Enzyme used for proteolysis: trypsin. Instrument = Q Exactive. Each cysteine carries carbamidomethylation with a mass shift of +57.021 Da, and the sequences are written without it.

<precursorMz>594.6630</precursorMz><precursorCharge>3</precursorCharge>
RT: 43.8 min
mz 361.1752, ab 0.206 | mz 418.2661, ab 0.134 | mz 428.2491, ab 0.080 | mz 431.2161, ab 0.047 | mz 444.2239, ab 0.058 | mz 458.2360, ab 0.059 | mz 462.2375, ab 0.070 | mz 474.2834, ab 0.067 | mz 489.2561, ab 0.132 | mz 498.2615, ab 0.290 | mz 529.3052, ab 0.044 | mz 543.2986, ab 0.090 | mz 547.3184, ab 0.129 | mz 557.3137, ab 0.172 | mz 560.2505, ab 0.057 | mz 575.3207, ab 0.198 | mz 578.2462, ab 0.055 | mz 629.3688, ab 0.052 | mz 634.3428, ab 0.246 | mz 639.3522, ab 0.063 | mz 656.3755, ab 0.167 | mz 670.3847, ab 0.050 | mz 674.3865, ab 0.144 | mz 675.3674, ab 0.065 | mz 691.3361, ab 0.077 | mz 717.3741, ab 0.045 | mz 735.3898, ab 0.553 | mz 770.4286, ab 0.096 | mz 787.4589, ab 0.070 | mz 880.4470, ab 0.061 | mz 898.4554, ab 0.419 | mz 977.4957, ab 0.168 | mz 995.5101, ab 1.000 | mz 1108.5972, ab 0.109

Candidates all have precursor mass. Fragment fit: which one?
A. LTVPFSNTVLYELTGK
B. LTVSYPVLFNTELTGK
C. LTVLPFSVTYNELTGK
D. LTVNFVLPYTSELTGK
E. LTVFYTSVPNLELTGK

Answer: D

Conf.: confident
Fragment matches: y4 at 418.27, b4 at 428.25, int TSEL at 431.22, int TVNF at 462.24, y9-H2O²⁺ at 489.26, y9²⁺ at 498.26, y5-H2O at 529.31, y5 at 547.32, b5-H2O at 557.31, b5 at 575.32, int PYTSE at 578.25, y6 at 634.34, b6-H2O at 656.38, b6 at 674.39, int PYTSEL at 691.34, y7-H2O at 717.37, y7 at 735.39, b7 at 787.46, y8-H2O at 880.45, y8 at 898.46, y9-H2O at 977.50, y9 at 995.51, y10 at 1108.60